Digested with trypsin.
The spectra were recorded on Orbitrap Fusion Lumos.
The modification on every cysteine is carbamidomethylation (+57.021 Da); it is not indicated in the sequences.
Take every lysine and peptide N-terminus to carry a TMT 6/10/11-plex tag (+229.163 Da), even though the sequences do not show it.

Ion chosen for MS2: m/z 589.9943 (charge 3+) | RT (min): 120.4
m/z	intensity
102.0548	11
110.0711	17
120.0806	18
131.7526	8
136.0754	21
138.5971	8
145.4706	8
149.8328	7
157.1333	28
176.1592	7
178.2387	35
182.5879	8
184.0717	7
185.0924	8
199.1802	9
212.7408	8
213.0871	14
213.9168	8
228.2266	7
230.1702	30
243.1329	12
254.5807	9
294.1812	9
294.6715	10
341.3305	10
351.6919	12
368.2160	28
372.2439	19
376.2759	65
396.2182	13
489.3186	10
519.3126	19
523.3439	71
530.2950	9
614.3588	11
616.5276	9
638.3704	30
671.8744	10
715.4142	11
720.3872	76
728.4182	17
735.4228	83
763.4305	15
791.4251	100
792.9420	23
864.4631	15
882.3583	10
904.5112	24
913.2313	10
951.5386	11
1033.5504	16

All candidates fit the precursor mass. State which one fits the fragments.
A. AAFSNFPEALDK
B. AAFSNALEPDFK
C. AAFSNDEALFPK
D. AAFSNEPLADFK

AAFSNALEPDFK, listed as B. Matched b and y ions: 4 for A, 12 for B, 4 for C and 6 for D.

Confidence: 99%
Labelled peaks:
- y1, 376.2759
- y2, 523.3439
- y3, 638.3704
- y4, 735.4228
- y4^2+, 368.2160
- y5, 864.4631
- b2, 372.2439
- b3, 519.3126
- b5, 720.3872
- b6, 791.4251
- b7, 904.5112
- b8, 1033.5504
- a6, 763.4305
- internal PD-28, 185.0924
- internal PD, 213.0871
- internal LE, 243.1329
- imm(E), 102.0548
- imm(F), 120.0806
- intact tag, 230.1702